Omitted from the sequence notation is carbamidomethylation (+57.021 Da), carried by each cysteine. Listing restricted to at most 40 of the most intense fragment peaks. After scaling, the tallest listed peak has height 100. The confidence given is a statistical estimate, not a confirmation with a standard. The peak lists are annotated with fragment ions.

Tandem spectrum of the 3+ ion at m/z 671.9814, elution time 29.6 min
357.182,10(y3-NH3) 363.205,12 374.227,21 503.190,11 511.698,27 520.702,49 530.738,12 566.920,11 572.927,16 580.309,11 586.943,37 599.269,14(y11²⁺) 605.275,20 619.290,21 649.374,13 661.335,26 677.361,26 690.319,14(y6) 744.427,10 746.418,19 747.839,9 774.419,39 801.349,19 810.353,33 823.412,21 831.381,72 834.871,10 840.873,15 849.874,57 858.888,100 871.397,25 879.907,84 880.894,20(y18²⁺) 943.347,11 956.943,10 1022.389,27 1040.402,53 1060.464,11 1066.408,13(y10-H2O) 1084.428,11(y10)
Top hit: VGPPPAPSGGLPGTDNSDQAR and an aluminium ion in place of three protons (+23.958 Da), position not fixed by the fragments [0.40]
Measured neutral mass: 2012.922 Da

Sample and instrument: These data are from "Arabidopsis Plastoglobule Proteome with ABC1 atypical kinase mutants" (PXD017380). Taxonomy: Arabidopsis thaliana. The sample: strain: Col-0; time: 2.5 weeks growth; medium: soil, 16 hour photoperiod. The digest was prepared with trypsin. For these measurements the instrument was Q Exactive.